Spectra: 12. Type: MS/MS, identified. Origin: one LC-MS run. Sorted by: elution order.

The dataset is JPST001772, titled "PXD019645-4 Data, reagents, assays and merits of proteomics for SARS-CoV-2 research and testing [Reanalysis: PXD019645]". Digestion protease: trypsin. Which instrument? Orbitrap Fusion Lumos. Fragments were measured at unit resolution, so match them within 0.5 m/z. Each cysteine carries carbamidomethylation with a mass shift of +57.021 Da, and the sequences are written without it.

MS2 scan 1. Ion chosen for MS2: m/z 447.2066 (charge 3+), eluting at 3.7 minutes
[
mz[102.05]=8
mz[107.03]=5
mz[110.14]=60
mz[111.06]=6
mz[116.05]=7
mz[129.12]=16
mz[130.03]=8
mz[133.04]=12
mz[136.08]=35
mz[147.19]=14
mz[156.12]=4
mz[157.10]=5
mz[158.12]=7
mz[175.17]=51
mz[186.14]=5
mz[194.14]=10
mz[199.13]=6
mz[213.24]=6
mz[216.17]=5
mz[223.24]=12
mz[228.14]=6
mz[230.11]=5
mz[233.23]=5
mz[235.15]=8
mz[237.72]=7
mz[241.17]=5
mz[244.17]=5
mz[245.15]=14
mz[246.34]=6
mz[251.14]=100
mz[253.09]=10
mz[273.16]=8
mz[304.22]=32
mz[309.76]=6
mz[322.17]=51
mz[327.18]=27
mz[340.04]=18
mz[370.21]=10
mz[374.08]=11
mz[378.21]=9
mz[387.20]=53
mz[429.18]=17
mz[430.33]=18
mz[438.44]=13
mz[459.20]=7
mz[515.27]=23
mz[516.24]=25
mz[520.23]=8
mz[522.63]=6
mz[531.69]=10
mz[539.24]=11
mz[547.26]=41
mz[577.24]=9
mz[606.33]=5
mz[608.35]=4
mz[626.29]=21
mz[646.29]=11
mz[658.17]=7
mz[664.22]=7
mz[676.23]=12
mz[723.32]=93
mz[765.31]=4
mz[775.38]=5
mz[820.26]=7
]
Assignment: HLAPTGSECPDR [0.99]
Chemical formula: C54H86N18O20S
Cleavages seen: 8 of 11
Peak annotations: {"b(2)": 251.14, "immonium H": 110.14, "y(3)": 387.20, "b(3)": 322.17, "y(1)": 175.17, "y(4)": 547.26, "b(3)-H2O": 304.22, "y(5)": 676.23, "a(2)": 223.24, "b(7)-H2O": 646.29, "y(3)-NH3": 370.21, "y(3)^2+": 194.14, "b(6)": 577.24, "y(2)-NH3": 273.16, "b(5)": 520.23, "b(7)": 664.22, "y(1)-NH3": 158.12, "y(7)": 820.26, "y(5)-H2O": 658.17, "b(2)-H2O": 233.23, "y(1)-H2O": 157.10, "b(8)-H2O": 775.38}

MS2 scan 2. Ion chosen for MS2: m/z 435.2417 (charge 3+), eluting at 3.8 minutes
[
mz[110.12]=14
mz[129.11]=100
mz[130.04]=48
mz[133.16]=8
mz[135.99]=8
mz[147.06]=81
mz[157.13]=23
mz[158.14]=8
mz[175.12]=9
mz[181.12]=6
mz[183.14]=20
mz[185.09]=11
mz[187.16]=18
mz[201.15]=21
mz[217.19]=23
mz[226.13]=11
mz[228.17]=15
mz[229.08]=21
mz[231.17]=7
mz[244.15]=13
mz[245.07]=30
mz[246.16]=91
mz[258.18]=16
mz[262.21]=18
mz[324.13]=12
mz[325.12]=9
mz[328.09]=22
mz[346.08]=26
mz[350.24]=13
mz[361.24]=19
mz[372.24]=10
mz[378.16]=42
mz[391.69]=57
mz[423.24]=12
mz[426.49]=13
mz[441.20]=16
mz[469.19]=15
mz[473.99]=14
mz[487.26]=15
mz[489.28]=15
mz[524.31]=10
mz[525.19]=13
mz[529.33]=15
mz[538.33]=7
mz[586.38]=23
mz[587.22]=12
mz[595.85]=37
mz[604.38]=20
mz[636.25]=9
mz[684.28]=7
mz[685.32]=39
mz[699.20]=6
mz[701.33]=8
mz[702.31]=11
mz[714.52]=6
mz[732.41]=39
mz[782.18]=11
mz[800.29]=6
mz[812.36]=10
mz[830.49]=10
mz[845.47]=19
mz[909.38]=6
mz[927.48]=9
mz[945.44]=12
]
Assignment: LDETIKDKDVK [0.99]
Chemical formula: C56H98N14O21
Cleavages seen: 10 of 10
Peak annotations: {"y(1)-H2O": 129.11, "y(2)": 246.16, "y(1)": 147.06, "y(6)": 732.41, "y(10)^2+": 595.85, "y(6)^3+ or y(4)^2+": 245.07, "a(2)": 201.15, "b(2)": 229.08, "y(5)": 604.38, "y(7)": 845.47, "y(3)": 361.24, "b(4)-H2O": 441.20, "y(4)": 489.28, "y(2)-H2O": 228.17, "y(8)^2+": 473.99, "y(7)^2+": 423.24, "y(9)^2+": 538.33, "y(3)^2+": 181.12}

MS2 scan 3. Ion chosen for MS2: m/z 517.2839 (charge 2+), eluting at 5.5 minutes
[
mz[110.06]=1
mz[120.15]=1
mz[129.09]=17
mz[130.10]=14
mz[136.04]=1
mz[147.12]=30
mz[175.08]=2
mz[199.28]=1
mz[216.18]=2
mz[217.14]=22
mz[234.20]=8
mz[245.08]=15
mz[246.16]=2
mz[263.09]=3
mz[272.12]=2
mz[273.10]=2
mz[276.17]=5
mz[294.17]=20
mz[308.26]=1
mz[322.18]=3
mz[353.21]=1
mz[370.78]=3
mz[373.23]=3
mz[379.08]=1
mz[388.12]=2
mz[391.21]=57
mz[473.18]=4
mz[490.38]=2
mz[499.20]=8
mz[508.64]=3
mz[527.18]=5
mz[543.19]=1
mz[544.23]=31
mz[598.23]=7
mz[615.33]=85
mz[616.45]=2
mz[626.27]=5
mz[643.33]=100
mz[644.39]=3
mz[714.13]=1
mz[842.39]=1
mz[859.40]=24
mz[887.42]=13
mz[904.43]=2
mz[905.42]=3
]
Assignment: RAMGGAVPFK [0.99]
Chemical formula: C46H76N14O11S
Cleavages seen: 5 of 9
Peak annotations: {"b(7)": 643.33, "a(7)": 615.33, "y(3)": 391.21, "b(6)": 544.23, "y(1)": 147.12, "a(9) or y(9)-H2O": 859.40, "y(2)": 294.17, "a(1) or y(1)-H2O": 129.09, "b(9)": 887.42, "b(6)-NH3": 527.18, "y(2)-H2O": 276.17, "b(7)-NH3": 626.27, "b(5)": 473.18, "b(7)^2+": 322.18, "y(3)-H2O": 373.23, "b(7) isotope": 644.39, "b(8)^2+": 370.78, "y(4)": 490.38}

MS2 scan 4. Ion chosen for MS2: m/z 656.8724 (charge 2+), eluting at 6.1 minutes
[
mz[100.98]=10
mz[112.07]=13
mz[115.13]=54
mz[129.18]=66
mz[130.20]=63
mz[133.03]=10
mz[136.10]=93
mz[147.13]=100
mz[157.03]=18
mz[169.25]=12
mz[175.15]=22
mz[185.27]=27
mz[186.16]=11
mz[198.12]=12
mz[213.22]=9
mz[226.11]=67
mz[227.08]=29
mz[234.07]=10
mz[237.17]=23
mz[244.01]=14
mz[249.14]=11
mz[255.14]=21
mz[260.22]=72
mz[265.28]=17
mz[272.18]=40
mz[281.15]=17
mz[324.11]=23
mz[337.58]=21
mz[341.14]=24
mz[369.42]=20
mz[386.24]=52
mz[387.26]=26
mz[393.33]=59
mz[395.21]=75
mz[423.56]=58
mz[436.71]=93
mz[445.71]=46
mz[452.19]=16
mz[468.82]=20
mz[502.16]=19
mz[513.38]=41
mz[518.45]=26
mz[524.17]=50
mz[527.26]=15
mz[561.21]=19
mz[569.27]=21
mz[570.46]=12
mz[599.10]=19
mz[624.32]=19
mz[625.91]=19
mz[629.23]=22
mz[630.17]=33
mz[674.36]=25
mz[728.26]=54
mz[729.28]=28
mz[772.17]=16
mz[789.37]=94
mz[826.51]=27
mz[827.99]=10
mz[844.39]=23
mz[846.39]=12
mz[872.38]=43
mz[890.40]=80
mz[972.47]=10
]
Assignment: RVHPALDTYIK [0.99]
Chemical formula: C60H97N17O16
Cleavages seen: 7 of 10
Peak annotations: {"y(1)": 147.13, "b(7)": 789.37, "immonium Y": 136.10, "b(8)": 890.40, "b(7)^2+": 395.21, "y(2)": 260.22, "a(1)": 129.18, "b(3)": 393.33, "y(3)": 423.56, "y(4)": 524.17, "b(8)^2+": 445.71, "b(6)": 674.36, "b(5)": 561.21}

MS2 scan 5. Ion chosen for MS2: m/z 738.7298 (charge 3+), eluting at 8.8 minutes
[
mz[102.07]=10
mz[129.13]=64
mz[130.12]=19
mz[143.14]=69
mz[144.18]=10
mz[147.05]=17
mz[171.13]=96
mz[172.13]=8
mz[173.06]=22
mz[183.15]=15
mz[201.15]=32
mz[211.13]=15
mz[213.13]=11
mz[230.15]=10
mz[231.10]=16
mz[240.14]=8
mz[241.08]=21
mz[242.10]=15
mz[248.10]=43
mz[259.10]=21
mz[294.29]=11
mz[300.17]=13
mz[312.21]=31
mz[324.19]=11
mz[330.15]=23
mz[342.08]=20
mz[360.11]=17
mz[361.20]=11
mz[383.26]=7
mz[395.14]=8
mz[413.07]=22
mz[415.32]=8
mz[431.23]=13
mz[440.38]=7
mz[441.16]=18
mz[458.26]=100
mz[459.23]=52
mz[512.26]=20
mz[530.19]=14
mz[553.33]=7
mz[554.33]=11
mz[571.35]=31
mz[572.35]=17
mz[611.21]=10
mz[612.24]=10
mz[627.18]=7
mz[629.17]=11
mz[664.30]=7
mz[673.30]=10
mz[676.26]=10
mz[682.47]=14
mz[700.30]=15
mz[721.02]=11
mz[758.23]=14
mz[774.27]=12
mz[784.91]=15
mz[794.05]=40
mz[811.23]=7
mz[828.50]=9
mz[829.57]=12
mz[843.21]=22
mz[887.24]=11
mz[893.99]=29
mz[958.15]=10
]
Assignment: VAEETVIKEEEEEKLPLTK [0.99]
Chemical formula: C97H164N22O36
Cleavages seen: 12 of 18
Peak annotations: {"y(4)": 458.26, "b(2)": 171.13, "a(2)": 143.14, "y(1)-H2O": 129.13, "y(2)": 248.10, "y(5)": 571.35, "y(15)^2+": 893.99, "y(14)^2+": 843.21, "y(1)": 147.05, "y(2)-NH3": 231.10, "b(13)^2+": 758.23, "b(5)": 530.19, "b(3)": 300.17, "b(11)^2+ or b(6)": 629.17, "y(3)": 361.20, "y(5)-NH3": 554.33, "y(16)^2+": 958.15, "y(11)^2+": 673.30, "y(7)": 828.50, "y(4)-H2O": 440.38, "y(5)-H2O": 553.33}

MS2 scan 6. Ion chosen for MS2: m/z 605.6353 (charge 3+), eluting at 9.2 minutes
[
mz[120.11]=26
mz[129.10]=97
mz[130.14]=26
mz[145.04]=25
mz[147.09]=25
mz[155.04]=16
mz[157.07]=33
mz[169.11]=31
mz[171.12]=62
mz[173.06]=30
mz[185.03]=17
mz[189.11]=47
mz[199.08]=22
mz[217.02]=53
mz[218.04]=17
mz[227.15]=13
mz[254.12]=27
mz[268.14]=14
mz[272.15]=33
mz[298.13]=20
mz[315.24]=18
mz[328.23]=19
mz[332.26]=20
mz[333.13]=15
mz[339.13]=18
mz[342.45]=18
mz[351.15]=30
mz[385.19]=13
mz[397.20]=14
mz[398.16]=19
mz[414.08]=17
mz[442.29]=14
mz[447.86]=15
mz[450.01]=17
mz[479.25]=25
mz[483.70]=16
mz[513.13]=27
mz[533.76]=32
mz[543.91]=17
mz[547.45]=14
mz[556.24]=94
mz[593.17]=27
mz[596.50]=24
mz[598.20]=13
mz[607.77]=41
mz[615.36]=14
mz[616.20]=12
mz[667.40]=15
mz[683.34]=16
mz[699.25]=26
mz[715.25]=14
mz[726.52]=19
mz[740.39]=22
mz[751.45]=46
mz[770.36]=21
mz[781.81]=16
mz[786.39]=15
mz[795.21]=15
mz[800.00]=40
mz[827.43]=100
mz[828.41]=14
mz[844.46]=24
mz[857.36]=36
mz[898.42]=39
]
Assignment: TDPSSLGATSASFNFGKK [0.99]
Chemical formula: C79H123N21O28
Cleavages seen: 12 of 17
Peak annotations: {"y(7)": 827.43, "y(1)-H2O": 129.10, "b(2)": 217.02, "a(2)": 189.11, "y(15)^2+": 751.45, "y(12)^2+": 607.77, "y(16)^2+": 800.00, "y(8)": 898.42, "y(17)^2+": 857.36, "y(16)^3+": 533.76, "y(5)": 593.17, "immonium F": 120.11, "y(4)": 479.25, "y(1)": 147.09, "y(6)": 740.39, "y(3)": 332.26, "y(10)^2+": 543.91, "y(7) isotope": 828.41}

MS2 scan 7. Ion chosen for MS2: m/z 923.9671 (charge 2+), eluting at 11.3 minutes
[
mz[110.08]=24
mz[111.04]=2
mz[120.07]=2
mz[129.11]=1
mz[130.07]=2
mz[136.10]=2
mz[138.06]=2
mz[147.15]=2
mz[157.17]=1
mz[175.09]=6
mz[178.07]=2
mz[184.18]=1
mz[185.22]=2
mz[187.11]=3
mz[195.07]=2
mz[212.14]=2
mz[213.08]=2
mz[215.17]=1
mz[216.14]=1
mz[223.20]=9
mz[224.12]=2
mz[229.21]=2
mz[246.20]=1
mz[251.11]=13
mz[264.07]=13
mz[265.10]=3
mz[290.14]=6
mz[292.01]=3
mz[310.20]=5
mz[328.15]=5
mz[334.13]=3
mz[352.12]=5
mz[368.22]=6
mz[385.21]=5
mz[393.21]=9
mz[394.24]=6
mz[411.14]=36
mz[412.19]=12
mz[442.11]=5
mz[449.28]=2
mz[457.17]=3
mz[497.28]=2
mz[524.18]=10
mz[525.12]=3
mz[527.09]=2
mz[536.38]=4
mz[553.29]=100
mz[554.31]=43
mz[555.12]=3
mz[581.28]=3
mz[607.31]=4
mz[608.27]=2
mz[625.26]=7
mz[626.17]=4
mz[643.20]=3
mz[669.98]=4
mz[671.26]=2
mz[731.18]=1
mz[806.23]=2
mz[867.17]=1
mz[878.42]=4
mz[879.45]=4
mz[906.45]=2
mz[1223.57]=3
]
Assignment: SWHLTPSCPLDPAPLR [0.90]
Chemical formula: C83H127N23O23S
Cleavages seen: 7 of 15
Peak annotations: {"y(5)": 553.29, "y(5) isotope": 554.31, "b(3)": 411.14, "immonium H": 110.08, "b(3) isotope": 412.19, "b(4)": 524.18, "b(3)-H2O": 393.21, "b(5)": 625.26, "y(1)": 175.09, "y(3)-NH3": 368.22, "y(3)": 385.21, "y(8)": 878.42, "b(5)-H2O": 607.31, "b(4) isotope": 525.12}

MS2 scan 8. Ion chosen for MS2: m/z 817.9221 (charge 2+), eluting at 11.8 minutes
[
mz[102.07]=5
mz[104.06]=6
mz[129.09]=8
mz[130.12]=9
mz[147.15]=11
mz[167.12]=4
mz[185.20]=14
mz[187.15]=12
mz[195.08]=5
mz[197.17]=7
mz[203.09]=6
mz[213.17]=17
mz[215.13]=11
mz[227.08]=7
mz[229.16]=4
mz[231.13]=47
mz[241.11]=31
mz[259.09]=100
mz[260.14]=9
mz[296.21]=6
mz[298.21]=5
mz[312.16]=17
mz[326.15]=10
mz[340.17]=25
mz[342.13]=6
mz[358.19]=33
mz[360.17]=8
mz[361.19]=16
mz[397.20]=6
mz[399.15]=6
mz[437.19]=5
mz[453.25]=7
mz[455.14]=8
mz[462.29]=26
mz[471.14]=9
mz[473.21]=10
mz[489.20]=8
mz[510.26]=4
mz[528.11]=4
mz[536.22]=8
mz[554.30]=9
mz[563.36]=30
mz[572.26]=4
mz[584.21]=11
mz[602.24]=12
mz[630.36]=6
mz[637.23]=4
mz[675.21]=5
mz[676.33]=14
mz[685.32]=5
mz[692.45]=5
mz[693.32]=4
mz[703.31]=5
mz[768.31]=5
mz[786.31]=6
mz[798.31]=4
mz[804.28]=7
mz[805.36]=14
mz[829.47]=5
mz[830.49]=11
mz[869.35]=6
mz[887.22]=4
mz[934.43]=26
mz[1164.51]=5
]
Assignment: EEVLTEEELTTTLK [0.99]
Chemical formula: C70H119N15O29
Cleavages seen: 11 of 13
Peak annotations: {"b(2)": 259.09, "a(2)": 231.13, "b(3)": 358.19, "b(2)-H2O": 241.11, "y(5)": 563.36, "y(4)": 462.29, "y(8)": 934.43, "b(3)-H2O": 340.17, "y(3)": 361.19, "y(7)": 805.36, "y(6)": 676.33, "b(7)": 830.49, "y(1)": 147.15, "b(4)": 471.14, "y(1)-NH3": 130.12, "b(5)-H2O": 554.30, "y(1)-H2O": 129.09, "b(4)-H2O": 453.25, "a(1)": 102.07, "y(10)": 1164.51, "b(5)": 572.26}

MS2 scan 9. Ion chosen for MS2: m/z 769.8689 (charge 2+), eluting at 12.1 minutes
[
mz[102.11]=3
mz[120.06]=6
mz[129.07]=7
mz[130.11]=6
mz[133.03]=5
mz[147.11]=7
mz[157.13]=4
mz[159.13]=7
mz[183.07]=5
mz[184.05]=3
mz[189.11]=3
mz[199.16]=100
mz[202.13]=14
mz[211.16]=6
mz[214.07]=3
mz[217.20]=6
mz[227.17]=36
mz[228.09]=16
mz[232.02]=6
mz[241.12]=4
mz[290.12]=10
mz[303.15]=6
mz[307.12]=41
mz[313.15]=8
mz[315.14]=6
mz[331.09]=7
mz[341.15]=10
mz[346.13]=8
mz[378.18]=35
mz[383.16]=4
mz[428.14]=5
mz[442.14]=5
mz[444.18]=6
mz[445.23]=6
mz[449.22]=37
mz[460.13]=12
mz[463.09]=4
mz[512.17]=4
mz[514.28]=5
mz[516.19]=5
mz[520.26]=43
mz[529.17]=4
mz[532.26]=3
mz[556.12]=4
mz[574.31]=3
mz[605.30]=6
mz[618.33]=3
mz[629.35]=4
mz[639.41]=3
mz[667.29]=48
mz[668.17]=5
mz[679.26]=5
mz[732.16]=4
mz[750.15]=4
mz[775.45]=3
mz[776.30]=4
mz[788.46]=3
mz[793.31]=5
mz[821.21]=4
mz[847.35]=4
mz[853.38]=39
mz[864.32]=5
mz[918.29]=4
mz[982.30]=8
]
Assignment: ILNSEEWFAAACK [0.99]
Chemical formula: C69H103N17O21S
Cleavages seen: 11 of 12
Peak annotations: {"a(2)": 199.16, "y(6)": 667.29, "y(5)": 520.26, "y(2)": 307.12, "y(7)": 853.38, "y(4)": 449.22, "b(2)": 227.17, "y(3)": 378.18, "y(2)-NH3": 290.12, "b(3)": 341.15, "y(8)": 982.30, "a(3)": 313.15, "y(1)-H2O": 129.07, "immonium W": 159.13, "y(1)": 147.11, "immonium F": 120.06, "b(4)": 428.14, "y(6) isotope": 668.17}

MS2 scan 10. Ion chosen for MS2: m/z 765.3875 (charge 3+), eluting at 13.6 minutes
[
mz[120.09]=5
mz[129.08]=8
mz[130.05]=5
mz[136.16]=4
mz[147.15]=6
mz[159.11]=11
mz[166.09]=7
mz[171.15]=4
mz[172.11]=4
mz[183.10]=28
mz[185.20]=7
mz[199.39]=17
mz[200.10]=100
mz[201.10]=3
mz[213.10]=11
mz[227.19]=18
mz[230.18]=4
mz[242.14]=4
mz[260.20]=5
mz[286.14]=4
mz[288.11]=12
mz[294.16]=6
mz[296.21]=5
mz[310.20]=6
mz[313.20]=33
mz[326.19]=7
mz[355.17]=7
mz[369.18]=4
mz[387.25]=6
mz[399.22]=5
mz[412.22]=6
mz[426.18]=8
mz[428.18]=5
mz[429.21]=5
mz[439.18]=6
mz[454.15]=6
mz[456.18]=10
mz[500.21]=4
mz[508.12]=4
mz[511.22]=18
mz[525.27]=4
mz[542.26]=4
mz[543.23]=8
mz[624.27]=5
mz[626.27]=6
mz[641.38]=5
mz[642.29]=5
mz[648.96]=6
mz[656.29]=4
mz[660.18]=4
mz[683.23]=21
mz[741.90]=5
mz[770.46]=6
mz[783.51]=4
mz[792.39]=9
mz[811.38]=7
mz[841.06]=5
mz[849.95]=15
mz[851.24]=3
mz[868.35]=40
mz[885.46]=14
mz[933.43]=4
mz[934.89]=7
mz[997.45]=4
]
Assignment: AQILVADTWSVLEGKGDGCFK [0.99]
Chemical formula: C102H160N26O32S
Cleavages seen: 17 of 20
Peak annotations: {"b(2)": 200.10, "y(8)": 868.35, "b(3)": 313.20, "b(2)-NH3": 183.10, "y(6)": 683.23, "y(4)": 511.22, "y(15)^2+": 849.95, "y(16)^2+": 885.46, "immonium W": 159.11, "y(14)^2+": 792.39, "b(10)^2+": 543.23, "b(4)": 426.18, "y(1)-H2O": 129.08, "y(17)^2+": 934.89, "y(7)": 811.38, "y(5)": 626.27, "y(3)": 454.15, "y(12)^2+": 648.96, "y(2)": 294.16, "y(1)": 147.15, "immonium F": 120.09, "b(5)": 525.27, "y(9)": 997.45, "a(2)": 172.11}

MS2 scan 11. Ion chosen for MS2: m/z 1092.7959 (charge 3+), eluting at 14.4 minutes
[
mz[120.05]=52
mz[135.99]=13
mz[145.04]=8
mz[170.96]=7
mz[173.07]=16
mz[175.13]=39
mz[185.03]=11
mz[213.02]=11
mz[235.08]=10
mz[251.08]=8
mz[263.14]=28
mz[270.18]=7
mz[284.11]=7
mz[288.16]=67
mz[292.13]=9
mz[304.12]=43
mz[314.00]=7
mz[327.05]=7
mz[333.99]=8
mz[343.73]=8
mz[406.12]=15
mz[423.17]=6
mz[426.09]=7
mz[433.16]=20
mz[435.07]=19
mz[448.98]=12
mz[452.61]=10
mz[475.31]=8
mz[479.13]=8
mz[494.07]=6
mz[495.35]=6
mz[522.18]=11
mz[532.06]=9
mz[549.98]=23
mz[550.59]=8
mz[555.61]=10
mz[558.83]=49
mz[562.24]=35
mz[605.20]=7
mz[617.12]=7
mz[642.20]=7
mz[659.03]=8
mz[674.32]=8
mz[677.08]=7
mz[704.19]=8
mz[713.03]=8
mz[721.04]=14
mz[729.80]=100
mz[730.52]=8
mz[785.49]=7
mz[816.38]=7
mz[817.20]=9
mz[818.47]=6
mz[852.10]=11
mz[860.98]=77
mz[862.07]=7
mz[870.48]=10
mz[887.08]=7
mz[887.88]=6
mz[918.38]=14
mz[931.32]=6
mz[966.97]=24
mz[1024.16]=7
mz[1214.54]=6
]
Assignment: DGDFDYSTVDDNPDFDNLDIVARDEEER [0.99]
Chemical formula: C137H198N36O58
Cleavages seen: 13 of 27
Peak annotations: {"y(12)^2+": 729.80, "y(14)^2+": 860.98, "b(3)": 288.16, "immonium F": 120.05, "y(9)^2+": 558.83, "y(2)": 304.12, "y(1)": 175.13, "y(4)": 562.24, "y(16)^2+ or b(17)^2+": 966.97, "y(3)": 433.16, "b(4)": 435.07, "b(2)": 173.07, "y(15)^2+": 918.38, "immonium Y": 135.99, "y(14)-H2O^2+ or b(15)^2+": 852.10, "a(5)": 522.18, "y(7)^2+": 452.61, "b(5)-H2O": 532.06, "a(2)": 145.04, "y(6)-NH3": 816.38, "y(17)^2+": 1024.16, "y(10)-NH3": 1214.54}

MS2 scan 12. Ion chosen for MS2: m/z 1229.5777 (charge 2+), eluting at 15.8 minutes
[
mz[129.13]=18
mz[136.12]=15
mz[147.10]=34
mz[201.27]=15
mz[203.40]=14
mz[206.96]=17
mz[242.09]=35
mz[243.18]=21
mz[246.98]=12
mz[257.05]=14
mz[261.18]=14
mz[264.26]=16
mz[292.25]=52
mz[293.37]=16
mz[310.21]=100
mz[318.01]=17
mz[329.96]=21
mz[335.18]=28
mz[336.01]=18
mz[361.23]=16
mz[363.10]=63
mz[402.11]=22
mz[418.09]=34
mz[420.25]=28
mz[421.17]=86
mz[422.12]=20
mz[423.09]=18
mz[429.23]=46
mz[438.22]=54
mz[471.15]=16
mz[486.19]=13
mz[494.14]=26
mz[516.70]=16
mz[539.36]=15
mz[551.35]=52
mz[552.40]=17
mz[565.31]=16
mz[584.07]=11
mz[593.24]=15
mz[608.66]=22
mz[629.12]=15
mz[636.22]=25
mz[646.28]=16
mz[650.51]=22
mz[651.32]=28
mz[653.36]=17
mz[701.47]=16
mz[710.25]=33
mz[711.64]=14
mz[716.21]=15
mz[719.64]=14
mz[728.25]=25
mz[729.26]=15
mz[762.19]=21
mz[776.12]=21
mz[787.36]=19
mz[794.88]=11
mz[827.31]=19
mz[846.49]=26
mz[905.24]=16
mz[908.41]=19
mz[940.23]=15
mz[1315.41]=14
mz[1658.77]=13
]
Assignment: AYGAMVSCHMLSELEEVIQYK [0.99]
Chemical formula: C107H168N26O34S3
Cleavages seen: 9 of 20
Peak annotations: {"y(2)": 310.21, "y(3)-NH3": 421.17, "b(4)": 363.10, "y(3)": 438.22, "y(4)": 551.35, "b(3) or y(2)-H2O": 292.25, "y(1)": 147.10, "a(4)": 335.18, "y(3)-H2O": 420.25, "b(5)": 494.14, "y(5)": 650.51, "b(14)^2+": 776.12, "y(3)-NH3 isotope": 422.12, "y(7)": 908.41, "y(1)-H2O": 129.13, "a(2)": 206.96, "y(4) isotope": 552.40, "a(3)": 264.26, "a(6)": 565.31, "b(6)": 593.24, "immonium Y": 136.12}